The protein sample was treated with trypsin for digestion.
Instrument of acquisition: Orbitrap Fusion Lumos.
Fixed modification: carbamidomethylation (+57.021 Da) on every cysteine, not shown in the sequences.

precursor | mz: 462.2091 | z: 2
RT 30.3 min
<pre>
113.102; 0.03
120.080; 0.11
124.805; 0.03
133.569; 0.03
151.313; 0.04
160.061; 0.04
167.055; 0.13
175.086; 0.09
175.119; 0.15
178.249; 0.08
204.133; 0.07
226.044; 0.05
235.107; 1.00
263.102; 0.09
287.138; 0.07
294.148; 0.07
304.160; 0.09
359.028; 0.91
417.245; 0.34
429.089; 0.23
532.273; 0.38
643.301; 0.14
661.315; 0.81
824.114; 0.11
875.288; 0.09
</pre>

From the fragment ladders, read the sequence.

The precursor has m/z 462.2091 and charge 2+, which gives a neutral mass of 922.404 Da.

Here is the y series, read from the C-terminus and starting from water plus a proton (19.018):
y1 175.119: +156.101 = R
y2 304.160: +129.041 = E
y3 417.245: +113.085 = L/I
y4 532.273: +115.028 = D
y5 661.315: +129.042 = E
Spacing between the final y ion and MH+: 262.10 = possibly D + F, or M + M (order not shown)

From these steps alone: [262.10 Da]EDLER. Leu and Ile weigh the same, so both are written L.

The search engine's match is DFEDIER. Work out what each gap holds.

Gap 262.10 -> DF (262.095)
Total: 922.403 Da calculated, 922.404 Da from the precursor.

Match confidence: 99%
Labelled peaks:
y1 175.119
y2 304.160
y3 417.245
y4 532.273
y5 661.315
b2 263.102
y2-NH3 287.138
y5-H2O 643.301
a2 235.107
imm(F) 120.080